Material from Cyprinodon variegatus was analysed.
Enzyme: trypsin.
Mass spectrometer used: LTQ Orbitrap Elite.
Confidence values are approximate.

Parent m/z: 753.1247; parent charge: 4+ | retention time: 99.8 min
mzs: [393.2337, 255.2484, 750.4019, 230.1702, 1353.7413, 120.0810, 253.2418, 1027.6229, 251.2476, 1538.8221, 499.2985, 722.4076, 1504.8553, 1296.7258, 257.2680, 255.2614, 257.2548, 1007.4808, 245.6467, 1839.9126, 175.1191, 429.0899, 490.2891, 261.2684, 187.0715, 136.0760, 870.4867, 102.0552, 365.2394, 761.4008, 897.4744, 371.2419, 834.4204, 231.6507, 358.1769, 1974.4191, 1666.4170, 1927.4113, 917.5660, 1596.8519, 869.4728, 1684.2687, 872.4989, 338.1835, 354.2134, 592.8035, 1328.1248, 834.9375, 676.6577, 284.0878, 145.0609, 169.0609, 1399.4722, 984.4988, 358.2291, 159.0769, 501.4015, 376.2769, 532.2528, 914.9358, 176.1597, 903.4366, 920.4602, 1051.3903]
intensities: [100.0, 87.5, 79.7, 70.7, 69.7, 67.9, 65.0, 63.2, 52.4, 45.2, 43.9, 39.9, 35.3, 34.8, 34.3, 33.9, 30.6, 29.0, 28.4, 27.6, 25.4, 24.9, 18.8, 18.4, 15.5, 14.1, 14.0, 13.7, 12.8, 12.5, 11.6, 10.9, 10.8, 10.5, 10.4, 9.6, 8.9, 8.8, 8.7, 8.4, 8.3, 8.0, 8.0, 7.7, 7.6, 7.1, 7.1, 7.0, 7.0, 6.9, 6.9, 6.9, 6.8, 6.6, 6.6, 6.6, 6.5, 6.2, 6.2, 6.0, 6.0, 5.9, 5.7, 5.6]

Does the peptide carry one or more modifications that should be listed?
Yes, the peptide bears a TMT 6/10/11-plex tag on the N-terminus and a TMT 6/10/11-plex tag on K21.

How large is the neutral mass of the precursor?
Applying (m/z − 1.00728) × 4 yields 3008.470 Da.

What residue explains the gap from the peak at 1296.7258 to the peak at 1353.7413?
The residue matching the gap of 57.0155 is glycine (G), residue mass 57.0215.

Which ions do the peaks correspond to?
175.1191 is y1, 371.2419 is y3, 1027.6229 is y7, 1296.7258 is y10, 1353.7413 is y11, 1538.8221 is y13, 1839.9126 is y16, 920.4602 is y16(2+), 393.2337 is b1, 490.2891 is b2, 750.4019 is b4, 897.4744 is b5, 984.4988 is b6, 354.2134 is y3-NH3, 761.4008 is y13-NH3(2+), 365.2394 is a1, 722.4076 is a4, 869.4728 is a5, 145.0609 is int. SG, 159.0769 is int. GE-CO, 169.0609 is int. GE-H2O, 187.0715 is int. GE, 358.1769 is int. PPY, 102.0552 is imm. E, 120.0810 is imm. F, 136.0760 is imm. Y, 230.1702 is intact tag

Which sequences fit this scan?
[TMT6plex]-YPPYFSGEGDEGQGGPDQGNK[TMT6plex]PVR (prob. 99%)